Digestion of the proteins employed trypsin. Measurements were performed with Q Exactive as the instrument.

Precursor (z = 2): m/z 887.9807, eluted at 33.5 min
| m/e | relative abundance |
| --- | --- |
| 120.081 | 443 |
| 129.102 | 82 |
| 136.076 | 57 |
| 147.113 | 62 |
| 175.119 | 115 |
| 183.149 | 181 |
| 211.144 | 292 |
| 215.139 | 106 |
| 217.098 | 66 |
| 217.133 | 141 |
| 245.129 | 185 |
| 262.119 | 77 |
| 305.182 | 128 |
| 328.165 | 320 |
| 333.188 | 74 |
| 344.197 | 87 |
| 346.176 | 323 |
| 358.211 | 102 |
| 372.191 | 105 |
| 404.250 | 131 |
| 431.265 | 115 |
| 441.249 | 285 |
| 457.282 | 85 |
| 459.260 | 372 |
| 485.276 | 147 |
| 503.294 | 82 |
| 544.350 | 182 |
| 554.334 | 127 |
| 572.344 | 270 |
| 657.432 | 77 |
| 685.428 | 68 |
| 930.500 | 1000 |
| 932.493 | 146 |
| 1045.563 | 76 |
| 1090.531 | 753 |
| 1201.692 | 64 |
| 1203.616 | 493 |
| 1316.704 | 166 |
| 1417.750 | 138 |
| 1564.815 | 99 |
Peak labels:
175.119: y1
333.188: y3
503.294: y5
930.500: y10
1090.531: y11
1203.616: y12
1316.704: y13
1417.750: y14
1564.815: y15
211.144: b2
358.211: b3
459.260: b4
572.344: b5
685.428: b6
441.249: b4-H2O
554.334: b5-H2O
183.149: a2
431.265: a4
544.350: a5
657.432: a6
215.139: int. TL
217.133: int. PF-CO
245.129: int. PF
328.165: int. PFT-H2O
346.176: int. PFT
120.081: imm(F)
Peptide call: LPFTLLC(cam)PSSGVGITGR
P(correct): 99%
Modified residues: carbamidomethylation on C7
Chemical formula: C79H131N21O23S
Theoretical neutral mass: 1773.9447 Da
Bonds covered: 9 of 16
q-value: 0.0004
Residues whose order the peaks leave open: L1-P2, P8-V12, G13-I14, T15-G16